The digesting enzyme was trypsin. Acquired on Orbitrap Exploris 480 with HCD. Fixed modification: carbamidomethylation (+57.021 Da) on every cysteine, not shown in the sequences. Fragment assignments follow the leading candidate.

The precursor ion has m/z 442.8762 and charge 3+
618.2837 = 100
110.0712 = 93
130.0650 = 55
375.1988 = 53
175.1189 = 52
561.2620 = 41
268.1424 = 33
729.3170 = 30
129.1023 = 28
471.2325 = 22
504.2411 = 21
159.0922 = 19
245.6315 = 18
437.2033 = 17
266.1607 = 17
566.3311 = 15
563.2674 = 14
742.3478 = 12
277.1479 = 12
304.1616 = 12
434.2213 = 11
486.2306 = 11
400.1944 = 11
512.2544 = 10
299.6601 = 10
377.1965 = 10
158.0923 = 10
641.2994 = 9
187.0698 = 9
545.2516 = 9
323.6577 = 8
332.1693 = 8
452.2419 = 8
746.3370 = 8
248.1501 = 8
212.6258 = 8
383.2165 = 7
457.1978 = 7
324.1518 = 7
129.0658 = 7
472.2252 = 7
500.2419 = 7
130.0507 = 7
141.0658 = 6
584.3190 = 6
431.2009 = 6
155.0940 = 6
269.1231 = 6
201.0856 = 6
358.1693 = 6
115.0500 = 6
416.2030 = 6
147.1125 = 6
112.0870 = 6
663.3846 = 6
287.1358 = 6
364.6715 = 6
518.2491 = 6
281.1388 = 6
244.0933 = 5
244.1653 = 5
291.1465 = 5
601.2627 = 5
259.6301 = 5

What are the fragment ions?
y1+ +R 175.1189
y2+ +E 304.1616
y3+ +A 375.1988
y4+ +E 504.2411
y5+ +G 561.2620
y6+ +G 618.2837
y7+ +Q 746.3370
b2+ +HK 266.1607
b3+ +W 452.2419
b4++ +E 291.1465
y1-NH3+ 158.0923
y2-NH3+ 287.1358
y3-NH3+ 358.1693
y4-H2O+ 486.2306
y6-NH3+ 601.2627
y7-NH3+ 729.3170
y7-H2O++ 364.6715
b2-H2O+ 248.1501
b4-H2O+ 563.2674
parent-NH3+++ 437.2033
int. GG 115.0500
int. GE 187.0698
int. EA 201.0856
int. GGE 244.0933
H immonium 110.0712
R-NH3 immonium 112.0870
W immonium 159.0922

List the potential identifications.
HKWEQGGEAER
Probability: 99%
Likely also present: RDQALTEEHAR, 3+, precursor 442.56. Ions: y3+ 383.2165, b3+ 400.1944, b4+ 471.2325, y4+ 512.2544, b5+ 584.3190, y5+ 641.2994, y6+ 742.3478